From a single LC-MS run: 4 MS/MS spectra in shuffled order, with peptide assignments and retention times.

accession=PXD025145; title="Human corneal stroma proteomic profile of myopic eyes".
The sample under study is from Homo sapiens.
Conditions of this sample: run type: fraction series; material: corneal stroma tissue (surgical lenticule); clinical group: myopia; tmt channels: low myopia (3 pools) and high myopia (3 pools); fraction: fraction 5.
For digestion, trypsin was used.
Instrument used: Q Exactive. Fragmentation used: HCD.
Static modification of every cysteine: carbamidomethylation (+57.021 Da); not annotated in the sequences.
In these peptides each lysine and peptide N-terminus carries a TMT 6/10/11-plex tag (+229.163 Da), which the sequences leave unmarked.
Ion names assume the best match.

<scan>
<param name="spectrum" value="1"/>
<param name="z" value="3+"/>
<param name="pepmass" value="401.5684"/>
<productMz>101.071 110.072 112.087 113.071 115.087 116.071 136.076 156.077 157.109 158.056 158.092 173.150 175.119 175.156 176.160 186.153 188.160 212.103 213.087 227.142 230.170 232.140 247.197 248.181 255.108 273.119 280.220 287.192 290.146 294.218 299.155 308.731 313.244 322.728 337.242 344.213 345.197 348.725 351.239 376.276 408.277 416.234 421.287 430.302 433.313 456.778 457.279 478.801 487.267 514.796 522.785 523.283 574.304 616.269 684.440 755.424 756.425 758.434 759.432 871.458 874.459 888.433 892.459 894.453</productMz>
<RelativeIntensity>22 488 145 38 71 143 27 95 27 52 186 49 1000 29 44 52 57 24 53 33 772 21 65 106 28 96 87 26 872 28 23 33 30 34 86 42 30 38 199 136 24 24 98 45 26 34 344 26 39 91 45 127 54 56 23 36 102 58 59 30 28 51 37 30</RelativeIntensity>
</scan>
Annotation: y1 = 175.119, y2 = 290.146, y6 = 616.269, b1++ = 294.218, b2++ = 322.728, b3++ = 351.239, b5++ = 457.279, b6++ = 514.796, y1-H2O = 157.109, y1-NH3 = 158.092, y2-NH3 = 273.119, b3-NH3 = 684.440, internal-GGP = 212.103, internal-PD = 213.087, immonium R-NH3 = 112.087, tag ion = 230.170
Likeliest peptide: KGGPDDR (0.95)
Elution time: 7.6 minutes

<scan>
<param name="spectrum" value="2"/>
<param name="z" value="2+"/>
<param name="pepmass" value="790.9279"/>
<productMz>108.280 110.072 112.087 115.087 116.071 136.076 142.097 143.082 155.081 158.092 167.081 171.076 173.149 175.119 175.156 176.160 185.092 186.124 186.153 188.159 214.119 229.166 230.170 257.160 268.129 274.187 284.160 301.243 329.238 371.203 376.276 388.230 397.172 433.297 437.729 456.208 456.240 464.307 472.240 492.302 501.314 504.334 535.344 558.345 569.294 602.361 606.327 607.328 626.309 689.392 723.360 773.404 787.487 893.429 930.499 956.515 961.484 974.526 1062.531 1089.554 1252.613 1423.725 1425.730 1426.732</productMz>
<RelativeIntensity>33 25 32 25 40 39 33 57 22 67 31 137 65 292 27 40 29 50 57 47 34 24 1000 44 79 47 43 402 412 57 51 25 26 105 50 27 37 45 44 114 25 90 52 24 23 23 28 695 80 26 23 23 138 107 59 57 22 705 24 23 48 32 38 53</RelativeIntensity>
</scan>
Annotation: y1 = 175.119, y2 = 274.187, y3 = 388.230, y4 = 501.314, y5 = 602.361, y6 = 689.392, y9 = 974.526, y10 = 1089.554, y11 = 1252.613, b1 = 329.238, b2 = 492.302, b3 = 607.328, y1-NH3 = 158.092, y2-NH3 = 257.160, y3-NH3 = 371.203, y9-H2O = 956.515, b5-H2O = 773.404, b7-H2O = 961.484, b8-H2O = 1062.531, a1 = 301.243, a2 = 464.307, internal-PS-H2O = 167.081, internal-PS = 185.092, internal-NV-CO = 186.124, internal-NV = 214.119, immonium R-NH3 = 112.087, immonium Y = 136.076, tag ion = 230.170
Likeliest peptide: VYDPSTSTLNVR (0.99)
Elution time: 45.0 minutes

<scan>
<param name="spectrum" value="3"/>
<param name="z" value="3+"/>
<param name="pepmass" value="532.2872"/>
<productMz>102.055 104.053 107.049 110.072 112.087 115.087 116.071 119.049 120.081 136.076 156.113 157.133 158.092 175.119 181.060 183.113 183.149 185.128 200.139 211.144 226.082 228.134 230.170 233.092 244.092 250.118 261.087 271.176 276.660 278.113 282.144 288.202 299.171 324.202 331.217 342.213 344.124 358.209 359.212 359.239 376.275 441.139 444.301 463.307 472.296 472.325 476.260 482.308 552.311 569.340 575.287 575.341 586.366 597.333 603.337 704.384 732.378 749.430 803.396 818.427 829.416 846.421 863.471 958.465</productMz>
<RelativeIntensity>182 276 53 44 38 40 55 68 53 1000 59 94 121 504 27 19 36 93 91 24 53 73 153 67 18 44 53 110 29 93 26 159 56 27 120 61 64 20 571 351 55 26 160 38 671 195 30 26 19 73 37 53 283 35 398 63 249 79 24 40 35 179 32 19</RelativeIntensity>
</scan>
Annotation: y1 = 175.119, y2 = 288.202, y3 = 359.239, y4 = 472.325, y5 = 586.366, y6 = 749.430, y7 = 863.471, b1 = 359.212, b2 = 472.296, b3 = 603.337, b4 = 732.378, b5 = 846.421, y1-NH3 = 158.092, y2-NH3 = 271.176, y3-NH3 = 342.213, y5-NH3 = 569.340, a1 = 331.217, a2 = 444.301, a3 = 575.341, a4 = 704.384, a5 = 818.427, internal-IA-CO = 157.133, internal-IA = 185.128, internal-NI-CO = 200.139, internal-EN-H2O = 226.082, internal-NI = 228.134, internal-EN = 244.092, internal-NY-CO = 250.118, internal-ME = 261.087, internal-NY = 278.113, internal-NIA = 299.171, immonium E = 102.055, immonium M = 104.053, immonium R-NH3 = 112.087, immonium Y = 136.076, tag ion = 230.170
Likeliest peptide: EIMENYNIALR (0.99)
Elution time: 60.6 minutes

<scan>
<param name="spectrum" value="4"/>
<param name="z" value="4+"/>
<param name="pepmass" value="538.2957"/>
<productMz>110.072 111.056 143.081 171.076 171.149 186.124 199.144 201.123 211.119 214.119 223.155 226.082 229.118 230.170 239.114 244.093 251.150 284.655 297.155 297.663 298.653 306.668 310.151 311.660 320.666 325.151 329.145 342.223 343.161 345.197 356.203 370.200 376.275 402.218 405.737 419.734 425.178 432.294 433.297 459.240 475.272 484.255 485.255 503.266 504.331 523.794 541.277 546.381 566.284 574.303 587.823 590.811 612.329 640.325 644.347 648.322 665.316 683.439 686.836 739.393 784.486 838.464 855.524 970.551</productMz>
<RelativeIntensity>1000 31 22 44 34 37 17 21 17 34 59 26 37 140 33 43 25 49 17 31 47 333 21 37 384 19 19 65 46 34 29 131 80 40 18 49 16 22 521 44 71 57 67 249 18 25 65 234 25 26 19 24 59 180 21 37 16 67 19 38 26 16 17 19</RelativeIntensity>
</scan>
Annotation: y1 = 376.275, y2 = 433.297, y3 = 546.381, y4 = 683.439, y4++ = 342.223, y5 = 784.486, y6 = 855.524, y7 = 970.551, b1 = 345.197, b2 = 402.218, b3 = 503.266, b4 = 640.325, b4++ = 320.666, b5 = 739.393, b5++ = 370.200, b6 = 838.464, b6++ = 419.734, b7++ = 484.255, b8++ = 541.277, b9++ = 590.811, b10++ = 648.322, b3-H2O = 485.255, b4-H2O++ = 311.660, a3 = 475.272, a4 = 612.329, internal-VV-CO = 171.149, internal-NV-CO = 186.124, internal-VV = 199.144, internal-VE-CO = 201.123, internal-TH-CO = 211.119, internal-NV = 214.119, internal-HI-CO = 223.155, internal-EN-H2O = 226.082, internal-VE = 229.118, internal-TH = 239.114, internal-EN = 244.093, internal-HI = 251.150, internal-ATH = 310.151, internal-VEN-H2O = 325.151, internal-NVD = 329.145, internal-VEN = 343.161, internal-DATH = 425.178, immonium H = 110.072, tag ion = 230.170
Likeliest peptide: DGTHVVENVDATHIGK (0.99)
Elution time: 33.3 minutes